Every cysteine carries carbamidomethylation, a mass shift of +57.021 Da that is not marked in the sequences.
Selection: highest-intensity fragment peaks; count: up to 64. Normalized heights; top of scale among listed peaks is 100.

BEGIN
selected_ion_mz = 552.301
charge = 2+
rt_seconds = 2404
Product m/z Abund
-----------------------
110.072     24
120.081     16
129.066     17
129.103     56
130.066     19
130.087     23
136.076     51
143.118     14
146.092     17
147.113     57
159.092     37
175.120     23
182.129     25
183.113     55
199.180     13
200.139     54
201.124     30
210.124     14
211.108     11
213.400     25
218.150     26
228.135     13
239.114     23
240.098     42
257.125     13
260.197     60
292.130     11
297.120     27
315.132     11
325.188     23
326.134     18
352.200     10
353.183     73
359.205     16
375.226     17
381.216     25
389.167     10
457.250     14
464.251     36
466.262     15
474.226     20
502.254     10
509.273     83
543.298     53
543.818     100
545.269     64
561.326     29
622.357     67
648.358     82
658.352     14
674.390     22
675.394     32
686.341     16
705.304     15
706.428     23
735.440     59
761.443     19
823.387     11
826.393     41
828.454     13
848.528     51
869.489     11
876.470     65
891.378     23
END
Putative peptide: QVDLSSVDLK - 99%
Calculated mass: 1102.5870 Da
Backbone bonds with an ion: 7 of 9
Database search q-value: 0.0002
Order not shown by the fragments: Q1-V2, S6-V7
Peak assignments: 129.10 = y1-H2O, 130.09 = y1-NH3, 147.11 = y1, 200.14 = a2, 210.12 = b2-H2O, 211.11 = b2-NH3, 228.14 = b2, 260.20 = y2, 326.13 = b3-NH3, 375.23 = y3, 389.17 = SSVD internal, 543.30 = prec-H2O 2+, 561.33 = y5, 648.36 = y6, 761.44 = y7, 826.39 = b8-H2O, 876.47 = y8

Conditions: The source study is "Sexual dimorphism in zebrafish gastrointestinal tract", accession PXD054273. Taxon: Danio rerio. Sample details: material: gastrointestinal tract. Enzymatic digestion was performed using trypsin. Run on Q Exactive HF, fragmented with HCD.